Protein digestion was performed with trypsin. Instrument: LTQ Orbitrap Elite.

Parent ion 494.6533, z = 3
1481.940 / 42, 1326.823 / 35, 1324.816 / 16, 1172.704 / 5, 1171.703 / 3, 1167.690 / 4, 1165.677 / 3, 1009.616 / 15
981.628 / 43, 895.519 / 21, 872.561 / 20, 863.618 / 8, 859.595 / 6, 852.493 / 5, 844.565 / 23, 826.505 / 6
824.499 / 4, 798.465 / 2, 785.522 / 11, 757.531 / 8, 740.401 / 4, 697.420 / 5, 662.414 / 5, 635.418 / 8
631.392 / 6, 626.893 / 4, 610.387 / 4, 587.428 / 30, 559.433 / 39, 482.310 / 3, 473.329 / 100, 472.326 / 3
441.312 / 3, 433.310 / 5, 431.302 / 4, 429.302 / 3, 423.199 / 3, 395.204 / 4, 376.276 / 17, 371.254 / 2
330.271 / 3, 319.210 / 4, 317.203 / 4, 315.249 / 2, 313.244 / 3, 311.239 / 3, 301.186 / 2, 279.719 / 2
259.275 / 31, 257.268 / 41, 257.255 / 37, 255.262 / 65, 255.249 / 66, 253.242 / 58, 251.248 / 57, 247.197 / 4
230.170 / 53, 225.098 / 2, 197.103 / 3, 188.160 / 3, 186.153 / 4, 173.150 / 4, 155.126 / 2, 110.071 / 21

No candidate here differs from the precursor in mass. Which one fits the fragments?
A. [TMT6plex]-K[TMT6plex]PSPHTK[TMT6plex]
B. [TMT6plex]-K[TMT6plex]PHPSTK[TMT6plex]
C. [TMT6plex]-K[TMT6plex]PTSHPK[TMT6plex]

C. For the b and y ions, the match counts are 4 for A, 4 for B and 10 for C.

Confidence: high
Annotation: 473.329 [y2]; 230.170 [cleaved tag]; 981.628 [a5]; 1481.940 [p]; 559.433 [a1]; 587.428 [b1]; 844.565 [a4]; 895.519 [y6]; 110.071 [Imm-H]; 872.561 [b4]; 376.276 [y1]; 1009.616 [b5]; 785.522 [b3]; 757.531 [a3]; 697.420 [y4]; 610.387 [y3]; 423.199 [int. PTSH]; 798.465 [y5]